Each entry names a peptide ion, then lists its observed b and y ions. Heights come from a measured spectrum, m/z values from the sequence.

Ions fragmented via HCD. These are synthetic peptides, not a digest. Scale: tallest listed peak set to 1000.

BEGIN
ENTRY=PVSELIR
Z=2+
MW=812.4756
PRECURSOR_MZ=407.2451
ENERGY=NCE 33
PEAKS
  (175.119,891) [y1]
  (197.128,1000) [b2]
  (284.160,83) [b3]
  (288.203,973) [y2]
  (401.287,960) [y3]
  (413.203,140) [b4]
END

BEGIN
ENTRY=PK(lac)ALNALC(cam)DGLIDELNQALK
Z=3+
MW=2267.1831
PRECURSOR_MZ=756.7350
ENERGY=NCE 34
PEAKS
  (147.113,176) [y1]
  (260.197,118) [y2]
  (298.176,194) [b2]
  (331.234,158) [y3]
  (334.192,131) [b6++]
  (369.213,269) [b3]
  (390.734,105) [b7++]
  (459.293,107) [y4]
  (482.297,236) [b4]
  (573.336,285) [y5]
  (596.340,309) [b5]
  (667.377,824) [b6]
  (686.420,182) [y6]
  (780.461,457) [b7]
  (815.462,249) [y7]
  (930.489,1000) [y8]
  (1043.573,721) [y9]
  (1112.541,75) [b10]
  (1156.657,60) [y10]
  (1213.679,113) [y11]
  (1328.706,121) [y12]
END

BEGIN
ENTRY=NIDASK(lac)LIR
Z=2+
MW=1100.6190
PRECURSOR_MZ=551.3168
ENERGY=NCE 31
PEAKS
  (175.119,120) [y1]
  (228.134,199) [b2]
  (288.203,95) [y2]
  (301.205,4) [y4++]
  (343.161,50) [b3]
  (344.721,5) [y5++]
  (351.177,1) [b6++]
  (380.240,9) [y6++]
  (401.287,57) [y3]
  (414.198,17) [b4]
  (437.753,1) [y7++]
  (601.403,52) [y4]
  (688.435,131) [y5]
  (759.472,206) [y6]
  (814.430,2) [b7]
  (874.499,1000) [y7]
  (927.515,4) [b8]
  (987.583,13) [y8]
END

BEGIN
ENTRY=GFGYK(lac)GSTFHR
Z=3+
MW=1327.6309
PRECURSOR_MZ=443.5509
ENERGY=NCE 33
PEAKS
  (156.593,10) [y2++]
  (175.119,253) [y1]
  (205.097,138) [b2]
  (230.127,18) [y3++]
  (262.119,37) [b3]
  (280.651,13) [y4++]
  (312.178,191) [y2]
  (324.167,6) [y5++]
  (352.677,26) [y6++]
  (452.735,236) [y7++]
  (459.246,166) [y3]
  (534.267,36) [y8++]
  (560.294,135) [y4]
  (562.778,39) [y9++]
  (647.326,194) [y5]
  (704.347,1000) [y6]
  (904.464,320) [y7]
END